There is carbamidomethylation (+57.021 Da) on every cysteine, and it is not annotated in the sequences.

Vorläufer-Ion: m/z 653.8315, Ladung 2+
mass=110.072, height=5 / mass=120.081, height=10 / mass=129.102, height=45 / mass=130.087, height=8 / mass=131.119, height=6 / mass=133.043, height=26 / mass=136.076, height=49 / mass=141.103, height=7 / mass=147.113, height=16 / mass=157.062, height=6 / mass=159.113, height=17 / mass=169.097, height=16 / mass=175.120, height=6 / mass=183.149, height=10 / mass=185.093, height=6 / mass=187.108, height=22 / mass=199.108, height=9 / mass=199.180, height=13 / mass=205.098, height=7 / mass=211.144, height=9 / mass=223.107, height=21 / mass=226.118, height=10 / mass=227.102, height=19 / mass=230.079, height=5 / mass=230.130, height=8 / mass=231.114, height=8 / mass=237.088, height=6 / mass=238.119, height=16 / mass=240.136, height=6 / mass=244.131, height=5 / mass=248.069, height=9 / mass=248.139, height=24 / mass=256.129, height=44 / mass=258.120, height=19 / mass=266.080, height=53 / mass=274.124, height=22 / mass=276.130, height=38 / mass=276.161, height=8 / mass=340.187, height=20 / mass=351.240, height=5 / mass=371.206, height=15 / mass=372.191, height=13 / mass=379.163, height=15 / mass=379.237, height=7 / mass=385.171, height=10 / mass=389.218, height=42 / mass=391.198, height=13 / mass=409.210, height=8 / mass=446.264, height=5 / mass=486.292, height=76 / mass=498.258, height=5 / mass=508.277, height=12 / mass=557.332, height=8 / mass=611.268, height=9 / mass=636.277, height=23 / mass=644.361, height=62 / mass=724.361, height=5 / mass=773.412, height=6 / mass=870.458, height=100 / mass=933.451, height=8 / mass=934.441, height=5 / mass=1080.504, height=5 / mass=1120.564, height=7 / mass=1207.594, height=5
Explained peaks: 129.102 y1-H2O, 130.087 y1-NH3, 136.076 Imm-Y, 147.113 y1, 159.113 a2, 169.097 b2-H2O, 187.108 b2, 256.129 b3-H2O, 385.171 int(EPTG), 446.264 y4, 498.258 int(PTGEL), 611.268 int(PEPTGE), 644.361 y6, 773.412 y7, 870.458 y8, 1120.564 y10, 1207.594 y11
Assignment: VSSYPEPTGELK
Assignment confidence: high
Also possible: -
Mods: none | Error: +2.4 ppm | Explained intensity: 39% | Backbone bonds with an ion: 7 of 11 | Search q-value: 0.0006 | Organism: Mus musculus | Order taken from the database: S3-Y4, P7-T8, G9-L11

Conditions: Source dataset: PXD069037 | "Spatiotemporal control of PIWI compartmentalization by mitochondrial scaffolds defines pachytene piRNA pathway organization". Material from Mus musculus was analysed. The sample: material: testis; genotype: wild type; time: adult; extract: immunoprecipitate. Enzyme: trypsin. Analysis was carried out on Q Exactive. The software merged each recognised isotope cluster into one peak at charge 1.